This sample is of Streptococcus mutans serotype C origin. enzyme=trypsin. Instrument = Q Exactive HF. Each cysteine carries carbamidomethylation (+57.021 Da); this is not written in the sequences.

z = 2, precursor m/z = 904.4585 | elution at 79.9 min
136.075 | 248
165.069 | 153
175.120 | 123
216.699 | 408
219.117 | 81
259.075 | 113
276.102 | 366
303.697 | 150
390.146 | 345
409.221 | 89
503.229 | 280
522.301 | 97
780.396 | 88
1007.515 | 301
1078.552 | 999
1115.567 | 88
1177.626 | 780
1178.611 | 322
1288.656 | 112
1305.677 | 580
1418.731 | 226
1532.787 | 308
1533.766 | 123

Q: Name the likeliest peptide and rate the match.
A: M[Oxidation]QNLQVANLEEIAYR [0.99]

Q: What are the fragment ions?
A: immonium Y = 136.075, y1 = 175.120, b2-NH3 = 259.075, b2 = 276.102, b3 = 390.146, y3 = 409.221, b4 = 503.229, y4 = 522.301, y6 = 780.396, y8 = 1007.515, y9 = 1078.552, y10 = 1177.626, y11-NH3 = 1288.656, y11 = 1305.677

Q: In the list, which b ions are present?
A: b2, b3 and b4.